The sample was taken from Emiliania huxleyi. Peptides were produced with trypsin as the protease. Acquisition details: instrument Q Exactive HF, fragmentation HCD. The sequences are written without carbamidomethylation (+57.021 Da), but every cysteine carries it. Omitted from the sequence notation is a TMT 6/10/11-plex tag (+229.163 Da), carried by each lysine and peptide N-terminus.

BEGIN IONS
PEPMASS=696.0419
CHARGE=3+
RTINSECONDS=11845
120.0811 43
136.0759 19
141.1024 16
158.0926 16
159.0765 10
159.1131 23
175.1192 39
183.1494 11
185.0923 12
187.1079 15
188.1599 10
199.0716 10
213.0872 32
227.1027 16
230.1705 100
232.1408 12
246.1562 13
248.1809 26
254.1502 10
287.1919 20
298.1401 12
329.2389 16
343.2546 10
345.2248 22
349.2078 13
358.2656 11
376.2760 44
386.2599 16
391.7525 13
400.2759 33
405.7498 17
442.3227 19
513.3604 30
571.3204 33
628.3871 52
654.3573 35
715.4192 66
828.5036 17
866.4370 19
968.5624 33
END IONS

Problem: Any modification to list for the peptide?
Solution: Affirmative: oxidation on M13.

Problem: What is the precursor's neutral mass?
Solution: First m/z − 1.00728, then × 3: 2085.104 Da.

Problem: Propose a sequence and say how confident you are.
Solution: GLIDSLASVAPDM[Oxidation]PEIGR - confident, 99%

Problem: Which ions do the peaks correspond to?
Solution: y1-NH3 at 158.09 | y1 at 175.12 | whole tag at 230.17 | y2 at 232.14 | b1 at 287.19 | y3 at 345.22 | b2 at 400.28 | b3 at 513.36 | y5 at 571.32 | b4 at 628.39 | y6-CH4SO at 654.36 | b5 at 715.42 | b6 at 828.50 | y8-CH4SO at 866.44 | b8-H2O at 968.56

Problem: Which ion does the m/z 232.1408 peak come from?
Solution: What appears at m/z 232.1408 is y2, namely the last 2 residues (GR), charge 1+.

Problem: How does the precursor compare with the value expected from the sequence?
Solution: m/z calculated: 696.0399. Resulting error: +2.9 ppm.

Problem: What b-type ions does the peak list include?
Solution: b1, b2, b3, b4, b5 and b6.

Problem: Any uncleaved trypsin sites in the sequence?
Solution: No.